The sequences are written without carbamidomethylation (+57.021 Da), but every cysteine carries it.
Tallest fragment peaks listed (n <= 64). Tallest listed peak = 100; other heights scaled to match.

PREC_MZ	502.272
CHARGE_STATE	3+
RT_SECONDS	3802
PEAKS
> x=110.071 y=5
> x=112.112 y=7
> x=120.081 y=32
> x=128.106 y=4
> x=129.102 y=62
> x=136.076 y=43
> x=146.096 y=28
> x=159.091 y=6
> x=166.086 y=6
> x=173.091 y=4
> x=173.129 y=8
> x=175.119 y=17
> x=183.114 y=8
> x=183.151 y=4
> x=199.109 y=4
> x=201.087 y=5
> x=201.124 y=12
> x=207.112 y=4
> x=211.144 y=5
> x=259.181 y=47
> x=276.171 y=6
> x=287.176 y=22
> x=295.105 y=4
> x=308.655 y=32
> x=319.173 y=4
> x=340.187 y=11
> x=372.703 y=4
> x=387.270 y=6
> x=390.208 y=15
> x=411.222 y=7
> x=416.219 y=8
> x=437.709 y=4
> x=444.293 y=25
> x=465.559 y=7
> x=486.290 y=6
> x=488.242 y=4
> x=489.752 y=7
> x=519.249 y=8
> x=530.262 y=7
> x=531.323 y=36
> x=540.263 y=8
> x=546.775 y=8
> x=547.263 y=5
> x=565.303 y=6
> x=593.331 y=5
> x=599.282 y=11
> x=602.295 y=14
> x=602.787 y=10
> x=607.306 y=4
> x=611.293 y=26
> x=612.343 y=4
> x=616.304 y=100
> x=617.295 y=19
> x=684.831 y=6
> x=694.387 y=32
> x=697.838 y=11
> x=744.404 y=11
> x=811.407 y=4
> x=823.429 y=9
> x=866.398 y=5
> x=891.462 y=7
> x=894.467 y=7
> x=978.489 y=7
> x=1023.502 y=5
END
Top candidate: VTAPLEAEYSGLVR
Probability correct: 99%
Next best: nothing close
Mods: none
Calculated mass: 1503.7933 Da
Intensity explained: 28%
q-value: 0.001
Observed mass: 1503.794 Da
Residues the ladder does not order: V1-T2, A3-L5, L12-V13
Fragment assignments: {"immonium Y": 136.076, "y5": 531.323, "y6": 694.387, "y4": 444.293, "y1": 175.119, "b2": 201.124, "internal-PLE": 340.187, "y7": 823.429, "a2": 173.129, "internal-PLEAE": 540.263, "b2-H2O": 183.114, "y8": 894.467, "internal-APLE": 411.222, "y3": 387.270, "b6-H2O": 593.331, "y9": 1023.502}

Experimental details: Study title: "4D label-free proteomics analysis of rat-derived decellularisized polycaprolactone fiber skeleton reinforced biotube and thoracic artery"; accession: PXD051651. This sample is of Rattus norvegicus origin. Sample details: material: decellularized polycaprolactone fiber reinforced biotube. The peptides result from digestion with trypsin. Data were collected with HCD fragmentation on Orbitrap Fusion.